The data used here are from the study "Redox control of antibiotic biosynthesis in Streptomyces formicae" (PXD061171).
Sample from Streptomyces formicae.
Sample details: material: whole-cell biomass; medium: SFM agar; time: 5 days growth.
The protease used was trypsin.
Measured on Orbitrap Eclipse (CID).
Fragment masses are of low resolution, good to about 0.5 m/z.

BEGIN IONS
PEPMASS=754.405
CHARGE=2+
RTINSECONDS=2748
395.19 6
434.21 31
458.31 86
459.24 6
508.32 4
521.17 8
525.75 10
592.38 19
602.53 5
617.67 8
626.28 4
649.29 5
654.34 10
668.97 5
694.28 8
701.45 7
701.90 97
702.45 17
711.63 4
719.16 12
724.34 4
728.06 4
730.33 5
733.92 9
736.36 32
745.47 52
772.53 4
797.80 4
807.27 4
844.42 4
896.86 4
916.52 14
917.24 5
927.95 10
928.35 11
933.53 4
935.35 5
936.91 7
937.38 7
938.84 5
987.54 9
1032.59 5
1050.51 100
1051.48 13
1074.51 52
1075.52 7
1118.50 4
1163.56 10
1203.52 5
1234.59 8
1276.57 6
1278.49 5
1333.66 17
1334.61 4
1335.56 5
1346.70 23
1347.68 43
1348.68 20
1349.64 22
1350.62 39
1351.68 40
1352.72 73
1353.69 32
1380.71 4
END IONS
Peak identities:
458.31  y4
701.45  y6 +QD
772.53  y7 +A
916.52  y9 +GS
987.54  y10 +A
1074.51  y11 +S
434.21  b1 +[TMTpro]-E
521.17  b2 +S
592.38  b3 +A
649.29  b4 +G
736.36  b5 +S
807.27  b6 +A
935.35  b7 +Q
1050.51  b8 +D
1163.56  b9 +L
1234.59  b10 +A
1333.66  b11 +V
1032.59  b8-H2O
745.47  p-H2O^2
459.24  y4 isotope
1051.48  b8 isotope
1075.52  y11 isotope
1334.61  b11 isotope
Candidates, best first:
- [TMTpro]-ESAGSAQDLAVR 99%
Bonds covered: 11 of 11; Protein: Enoyl-CoA hydratase (KY5_7118c, A0A291QKU7); Residues: 71-82; Species: Streptomyces formicae; Observed mass: 1506.795 Da; Order taken from the database: none